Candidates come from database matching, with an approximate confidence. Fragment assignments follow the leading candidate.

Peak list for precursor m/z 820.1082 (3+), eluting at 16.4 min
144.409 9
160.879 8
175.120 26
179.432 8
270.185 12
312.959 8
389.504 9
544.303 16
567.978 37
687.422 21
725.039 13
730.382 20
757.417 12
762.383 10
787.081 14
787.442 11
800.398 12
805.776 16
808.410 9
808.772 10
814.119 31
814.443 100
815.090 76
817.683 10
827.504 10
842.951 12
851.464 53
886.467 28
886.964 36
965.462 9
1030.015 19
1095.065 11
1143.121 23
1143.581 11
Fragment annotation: y1 +R at 175.120 | y7 at 687.422 | y10++ +RED at 544.303 | y16++ at 851.464 | b3 +VGI at 270.185 | b8 at 757.417 | b17++ at 886.467 | y16-NH3++ at 842.951 | y20-NH3++ at 1030.015 | precursor-NH3+++ at 814.443 | b17++ isotope at 886.964
Match: VGIITASDKGSRGEREDLSGAALR [0.60]; else something unlisted [0.40]
Measured neutral mass: 2457.303 Da

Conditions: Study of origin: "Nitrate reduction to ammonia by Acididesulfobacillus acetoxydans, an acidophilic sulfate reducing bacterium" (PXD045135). The sample originates from Acididesulfobacillus acetoxydans. Sample details: strain: DSM 29876; material: cells; medium: anoxic basal medium with glycerol and yeast extract; time: mid-exponential phase; treatment: nitrate as electron acceptor (20 mM nitrate). Proteins were cut into peptides with trypsin. The measurements used Orbitrap Exploris 480 as the mass spectrometer and HCD for fragmentation.